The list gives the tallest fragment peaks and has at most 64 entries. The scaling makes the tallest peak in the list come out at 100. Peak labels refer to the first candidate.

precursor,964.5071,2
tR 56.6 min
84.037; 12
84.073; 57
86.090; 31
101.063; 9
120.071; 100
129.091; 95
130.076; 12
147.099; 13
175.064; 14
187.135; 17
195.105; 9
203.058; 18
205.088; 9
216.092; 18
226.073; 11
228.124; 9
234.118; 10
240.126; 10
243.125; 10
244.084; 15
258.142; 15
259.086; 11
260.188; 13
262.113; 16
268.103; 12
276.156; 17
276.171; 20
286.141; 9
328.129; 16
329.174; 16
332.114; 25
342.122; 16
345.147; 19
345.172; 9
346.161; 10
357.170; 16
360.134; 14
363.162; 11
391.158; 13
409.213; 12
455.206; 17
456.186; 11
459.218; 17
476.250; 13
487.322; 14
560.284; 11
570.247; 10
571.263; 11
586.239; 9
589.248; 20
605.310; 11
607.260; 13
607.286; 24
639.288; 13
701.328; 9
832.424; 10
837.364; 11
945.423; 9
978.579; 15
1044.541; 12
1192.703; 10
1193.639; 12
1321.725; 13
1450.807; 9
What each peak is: 260.19 = y2; 487.32 = y4; 1192.70 = y10; 1321.73 = y11; 607.26 = b5; 837.36 = b7; 832.42 = y7-NH3; 332.11 = b3-H2O; 589.25 = b5-H2O
Suggested sequence: DSFKEETLENFTNLLK [strong]
Modified residues: none
Backbone bonds with an ion: 5 of 15
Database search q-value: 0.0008
Residues the ladder does not order: D1-E5, L8-T12, N13-L14, L15-K16

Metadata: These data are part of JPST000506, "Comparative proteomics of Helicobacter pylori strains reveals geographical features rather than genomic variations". Experimental condition: organism: Helicobacter pylori. Protease for the digest: trypsin.